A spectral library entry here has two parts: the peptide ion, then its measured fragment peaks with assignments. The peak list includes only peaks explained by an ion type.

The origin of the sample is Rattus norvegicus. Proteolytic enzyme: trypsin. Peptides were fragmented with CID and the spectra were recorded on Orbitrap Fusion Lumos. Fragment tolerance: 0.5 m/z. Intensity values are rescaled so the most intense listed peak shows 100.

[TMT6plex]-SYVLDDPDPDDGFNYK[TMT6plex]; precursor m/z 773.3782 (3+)
376.29,22% y1 / 539.37,23% y2 / 579.36,9% b3 / 592.95,100% y8^2 /
653.38,29% y3 / 692.44,8% b4 / 699.03,34% y10^2 / 756.48,17% y11^2 /
759.68,12% b12^2 / 807.45,10% b5 / 833.59,25% b13^2 / 857.46,17% y5 /
858.44,9% y5 iso1 / 881.54,9% b14-H2O^2 / 922.44,38% b6 / 923.41,14% b6 iso1 /
963.12,8% b15-H2O^2 / 972.19,45% b15^2 / 1134.62,52% b8 / 1135.60,26% b8 iso1
Match confidence: firm, 99%

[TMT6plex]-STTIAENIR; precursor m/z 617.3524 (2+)
271.21,20% y2-NH3 / 317.20,14% b1 / 402.23,32% y3 / 519.26,22% b3 /
585.35,20% y5-NH3 / 602.32,27% y5 / 608.31,100% parent-H2O^2 / 632.37,31% b4 /
703.38,33% b5 / 715.40,12% y6 / 816.43,13% y7 / 832.48,51% b6 /
917.50,27% y8 / 946.54,41% b7 / 1059.61,21% b8
Match confidence: firm, 99%